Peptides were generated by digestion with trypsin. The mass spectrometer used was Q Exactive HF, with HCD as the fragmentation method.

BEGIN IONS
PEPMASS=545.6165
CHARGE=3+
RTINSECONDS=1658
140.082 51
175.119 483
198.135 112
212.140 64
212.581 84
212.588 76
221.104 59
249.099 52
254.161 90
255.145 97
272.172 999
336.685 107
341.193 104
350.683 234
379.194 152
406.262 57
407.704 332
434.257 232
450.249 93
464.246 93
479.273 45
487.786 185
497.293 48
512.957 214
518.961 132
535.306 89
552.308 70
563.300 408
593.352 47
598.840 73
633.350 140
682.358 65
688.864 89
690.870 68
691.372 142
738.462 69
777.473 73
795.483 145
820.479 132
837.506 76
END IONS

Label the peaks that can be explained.
175.119 -> y(1) +R | 272.172 -> y(2) +P | 434.257 -> b(1) +[+304.2071]-E | 563.300 -> b(2) +E | 350.683 -> b(3) 2+ +H | 379.194 -> b(4) 2+ +G | 407.704 -> b(5) 2+ +G | 464.246 -> b(6) 2+ +L | 598.840 -> b(8) 2+ +IR | 254.161 -> y(2)-H2O | 255.145 -> y(2)-NH3 | 341.193 -> y(3)-H3PO4 | 497.293 -> y(4)-H3PO4 | 837.506 -> y(8)-H3PO4 | 487.786 -> y(9)-H3PO4 2+ | 552.308 -> y(10)-H3PO4 2+ | 633.350 -> b(9)-H3PO4 2+ | 406.262 -> a(1) | 535.306 -> a(2) | 512.957 -> precursor-H3PO4 3+

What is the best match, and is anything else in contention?
[+304.2071]-EEHGGLIRS[+79.9663]PR, 99%

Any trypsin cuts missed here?
1 in total, after R8.